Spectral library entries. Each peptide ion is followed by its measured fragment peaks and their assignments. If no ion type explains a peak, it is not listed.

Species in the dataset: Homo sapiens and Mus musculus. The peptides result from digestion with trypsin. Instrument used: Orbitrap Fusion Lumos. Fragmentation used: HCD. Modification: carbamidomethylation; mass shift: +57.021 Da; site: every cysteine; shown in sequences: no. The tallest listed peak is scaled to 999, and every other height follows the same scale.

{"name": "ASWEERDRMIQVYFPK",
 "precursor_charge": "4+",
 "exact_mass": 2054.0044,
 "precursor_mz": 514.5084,
 "productMz": [147.113, 159.077, 159.092, 226.155, 244.166, 391.234, 527.945, 528.280, 554.297, 570.959, 632.986, 633.320, 653.366, 661.997, 662.331, 701.833, 751.365],
 "relInt": [65, 81, 64, 89, 371, 67, 50, 71, 52, 124, 664, 892, 38, 663, 999, 86, 35],
 "ion": ["y1", "b2", "Imm-W", "y2-H2O", "y2", "y3", "y12+++", "y12+++ M+1", "y4", "y13+++", "y14+++", "y14+++ M+1", "y5", "y15+++", "y15+++ M+1", "b11++", "b12++"]}
Conf.: confident, 99%